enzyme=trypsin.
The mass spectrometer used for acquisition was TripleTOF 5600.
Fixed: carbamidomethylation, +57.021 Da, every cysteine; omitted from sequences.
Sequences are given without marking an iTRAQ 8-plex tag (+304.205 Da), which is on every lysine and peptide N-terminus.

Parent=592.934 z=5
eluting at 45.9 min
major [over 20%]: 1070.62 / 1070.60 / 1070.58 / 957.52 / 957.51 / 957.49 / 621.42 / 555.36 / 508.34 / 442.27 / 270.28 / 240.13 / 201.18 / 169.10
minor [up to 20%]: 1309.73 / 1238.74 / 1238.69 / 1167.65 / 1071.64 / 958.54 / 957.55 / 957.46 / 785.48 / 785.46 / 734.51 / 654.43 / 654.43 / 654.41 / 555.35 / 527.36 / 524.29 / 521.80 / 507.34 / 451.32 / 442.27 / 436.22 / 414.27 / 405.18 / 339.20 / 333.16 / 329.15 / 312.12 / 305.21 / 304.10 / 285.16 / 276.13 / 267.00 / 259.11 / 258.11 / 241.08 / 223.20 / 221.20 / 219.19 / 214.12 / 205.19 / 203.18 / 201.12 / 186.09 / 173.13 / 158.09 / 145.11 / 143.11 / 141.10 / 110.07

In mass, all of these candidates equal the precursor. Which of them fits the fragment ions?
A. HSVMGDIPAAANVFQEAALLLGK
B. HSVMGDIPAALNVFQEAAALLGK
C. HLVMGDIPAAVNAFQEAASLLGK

Which one? C, HLVMGDIPAAVNAFQEAASLLGK. The b and y ions that match come to 5 for A, 5 for B and 14 for C.

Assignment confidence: 99%
Marked peaks: Imm-H at 110.07; internal PAA at 240.13; internal AVN at 285.16; internal MGD at 304.10; intact tag at 305.21; internal NAF at 333.16; internal PAAV at 339.20; a1 at 414.27; b1 at 442.27; y1 at 451.32; y2 at 508.34; a2 at 527.36; b2 at 555.35; y3 at 621.42; b3 at 654.43; y4 at 734.51; b4 at 785.46; b6 at 957.51; b18^2 at 1070.58; b7 at 1070.60; b8 at 1167.65; b9 at 1238.69; b10 at 1309.73